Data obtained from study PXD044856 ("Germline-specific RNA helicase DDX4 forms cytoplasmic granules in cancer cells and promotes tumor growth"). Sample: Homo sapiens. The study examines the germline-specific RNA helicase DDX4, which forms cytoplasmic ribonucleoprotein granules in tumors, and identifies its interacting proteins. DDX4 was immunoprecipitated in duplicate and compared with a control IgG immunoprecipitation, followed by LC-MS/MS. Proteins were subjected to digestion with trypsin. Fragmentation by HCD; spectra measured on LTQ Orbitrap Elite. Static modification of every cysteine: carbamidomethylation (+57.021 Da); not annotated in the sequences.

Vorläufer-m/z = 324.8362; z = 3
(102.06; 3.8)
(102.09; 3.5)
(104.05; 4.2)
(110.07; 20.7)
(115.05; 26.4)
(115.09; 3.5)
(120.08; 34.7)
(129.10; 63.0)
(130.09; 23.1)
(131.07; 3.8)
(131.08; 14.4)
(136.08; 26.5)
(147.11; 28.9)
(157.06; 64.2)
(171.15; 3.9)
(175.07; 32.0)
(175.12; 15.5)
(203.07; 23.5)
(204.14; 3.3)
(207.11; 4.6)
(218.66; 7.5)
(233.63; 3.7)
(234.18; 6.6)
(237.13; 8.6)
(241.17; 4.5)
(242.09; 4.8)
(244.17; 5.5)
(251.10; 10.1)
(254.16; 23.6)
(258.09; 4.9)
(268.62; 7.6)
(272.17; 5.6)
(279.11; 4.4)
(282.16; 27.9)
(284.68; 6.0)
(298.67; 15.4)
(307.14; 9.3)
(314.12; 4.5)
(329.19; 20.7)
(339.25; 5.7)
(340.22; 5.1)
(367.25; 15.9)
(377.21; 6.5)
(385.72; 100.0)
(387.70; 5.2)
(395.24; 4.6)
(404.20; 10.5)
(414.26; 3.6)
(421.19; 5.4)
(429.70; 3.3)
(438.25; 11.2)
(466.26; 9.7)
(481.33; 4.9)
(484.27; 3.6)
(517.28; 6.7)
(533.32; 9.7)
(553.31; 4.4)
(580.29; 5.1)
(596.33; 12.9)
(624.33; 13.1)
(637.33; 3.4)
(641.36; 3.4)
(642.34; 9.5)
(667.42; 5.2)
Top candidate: SDPRLPCK (prob. 99%)
Modifications: only the fixed ones
Molecular formula: C40H69N13O13S
Precursor mass error: +0.9 ppm
Bonds covered: 5 of 7
Organism: Homo sapiens
Annotation:
| m/z | ion |
|---|---|
| 147.11 | y1 +K |
| 307.14 | y2 +C |
| 404.20 | y3 +P |
| 517.28 | y4 +L |
| 385.72 | y6++ +PR |
| 203.07 | b2 +SD |
| 129.10 | y1-H2O |
| 130.09 | y1-NH3 |
| 377.21 | y6-NH3++ |
| 175.07 | a2 |
| 367.25 | int. PRL |
| 624.33 | int. PRLPC |